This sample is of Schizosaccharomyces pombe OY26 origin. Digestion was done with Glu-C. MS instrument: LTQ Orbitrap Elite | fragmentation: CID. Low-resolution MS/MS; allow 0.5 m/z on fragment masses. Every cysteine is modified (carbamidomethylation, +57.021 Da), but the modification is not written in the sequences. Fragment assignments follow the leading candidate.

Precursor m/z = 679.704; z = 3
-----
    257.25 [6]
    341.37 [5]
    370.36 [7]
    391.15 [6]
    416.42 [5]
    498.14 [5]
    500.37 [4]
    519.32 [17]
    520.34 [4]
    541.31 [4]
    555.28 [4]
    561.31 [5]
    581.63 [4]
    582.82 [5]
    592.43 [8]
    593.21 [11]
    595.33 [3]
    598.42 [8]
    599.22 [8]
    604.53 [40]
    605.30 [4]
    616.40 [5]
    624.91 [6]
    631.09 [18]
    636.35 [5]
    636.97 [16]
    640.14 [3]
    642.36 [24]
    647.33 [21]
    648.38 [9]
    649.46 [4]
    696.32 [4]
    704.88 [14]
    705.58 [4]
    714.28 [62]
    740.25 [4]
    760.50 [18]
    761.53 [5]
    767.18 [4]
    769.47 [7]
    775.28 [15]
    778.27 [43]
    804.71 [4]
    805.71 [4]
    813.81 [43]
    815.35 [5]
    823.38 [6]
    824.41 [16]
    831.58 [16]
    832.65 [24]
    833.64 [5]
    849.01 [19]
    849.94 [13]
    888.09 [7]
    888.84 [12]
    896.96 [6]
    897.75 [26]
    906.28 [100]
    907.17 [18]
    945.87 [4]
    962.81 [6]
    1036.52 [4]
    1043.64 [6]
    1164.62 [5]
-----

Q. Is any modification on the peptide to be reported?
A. Modifications to report: none.

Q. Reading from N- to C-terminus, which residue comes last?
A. Glutamate, symbol E.

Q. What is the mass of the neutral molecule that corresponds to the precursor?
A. In daltons, 2036.090, from (m/z − 1.00728) × 3.

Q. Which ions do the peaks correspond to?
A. y3 391.15 | y4 519.32 | y5 647.33 | y6 760.50 | y7 831.58 | y7++ 416.42 | y9++ 541.31 | y10++ 598.42 | y13++ 714.28 | y14++ 778.27 | y15++ 813.81 | y16++ 849.01 | y17++ 906.28 | y18++ 962.81 | b3 341.37 | b11 1043.64 | b17++ 888.09 | y13-H2O++ 704.88 | b16++ or b9-H2O 824.41 | y4 13C 520.34 | y5 13C 648.38 | y6 13C 761.53

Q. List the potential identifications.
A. IINAAKGSSNSYAIKKKDE
ID confidence: secure
Alternatives: -

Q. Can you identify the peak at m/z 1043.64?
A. Peak at m/z 1043.64, assigned b11: the first 11 residues (IINAAKGSSNS), charge 1+.

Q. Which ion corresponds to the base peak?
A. The ion y17++ accounts for m/z 906.28: the last 17 residues (NAAKGSSNSYAIKKKDE), charge 2+.

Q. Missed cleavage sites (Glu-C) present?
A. No.

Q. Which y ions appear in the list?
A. y3, y4, y5, y6, y7, y9, y10, y13, y14, y15, y16, y17 and y18.